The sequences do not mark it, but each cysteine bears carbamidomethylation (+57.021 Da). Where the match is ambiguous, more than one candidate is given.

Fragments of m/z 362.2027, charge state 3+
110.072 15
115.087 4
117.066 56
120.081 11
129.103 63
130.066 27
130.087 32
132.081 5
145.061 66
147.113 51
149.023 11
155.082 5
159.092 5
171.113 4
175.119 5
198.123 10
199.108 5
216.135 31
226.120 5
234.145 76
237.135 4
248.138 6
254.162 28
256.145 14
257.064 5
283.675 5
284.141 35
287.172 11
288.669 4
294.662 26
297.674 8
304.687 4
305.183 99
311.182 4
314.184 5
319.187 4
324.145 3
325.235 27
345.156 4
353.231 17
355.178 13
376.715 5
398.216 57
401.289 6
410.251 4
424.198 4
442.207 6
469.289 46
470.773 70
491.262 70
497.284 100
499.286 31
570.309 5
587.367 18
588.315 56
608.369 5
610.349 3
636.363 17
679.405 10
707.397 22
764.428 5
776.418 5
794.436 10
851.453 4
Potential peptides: {"SGPRVPWASK": "99%"}
Share of listed intensity explained: 83%
Bonds covered: 8 of 9
Protein match: Nuclear receptor-interacting protein 3 (NRIP3, Q9NQ35)
Neutral mass: 1083.586 Da
Assignments:
110.072 15 unknown
115.087 4 unknown
117.066 56 a2+
120.081 11 unknown
129.103 63 y1-H2O+
130.066 27 unknown
130.087 32 y1-NH3+
132.081 5 unknown
145.061 66 b2+
147.113 51 y1+
149.023 11 unknown
155.082 5 int(GP)
159.092 5 immonium W
171.113 4 unknown
175.119 5 unknown
198.123 10 unknown
199.108 5 unknown
216.135 31 y2-H2O+
226.120 5 unknown
234.145 76 y2+
237.135 4 unknown
248.138 6 unknown
254.162 28 int(PR)
256.145 14 int(PW-CO)
257.064 5 unknown
283.675 5 unknown
284.141 35 int(PW)
287.172 11 y3-H2O+
288.669 4 b6-H2O++
294.662 26 y5++
297.674 8 b6++
304.687 4 unknown
305.183 99 y3+
311.182 4 int(GPR)
314.184 5 y8+++
319.187 4 unknown
324.145 3 unknown
325.235 27 unknown
345.156 4 int(WAS)
353.231 17 int(PRV)
355.178 13 int(PWA)
376.715 5 unknown
398.216 57 b4+
401.289 6 unknown
410.251 4 int(GPRV)
424.198 4 unknown
442.207 6 int(PWAS)
469.289 46 a5+
470.773 70 y8++
491.262 70 y4+
497.284 100 b5+
499.286 31 y9++
570.309 5 y5-H2O+
587.367 18 unknown
588.315 56 y5+
608.369 5 unknown
610.349 3 unknown
636.363 17 int(PRVPW)
679.405 10 unknown
707.397 22 int(PRVPWA)
764.428 5 unknown
776.418 5 unknown
794.436 10 unknown
851.453 4 b8+

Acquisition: Sample from Homo sapiens. For digestion, trypsin was used. Fragmented using HCD.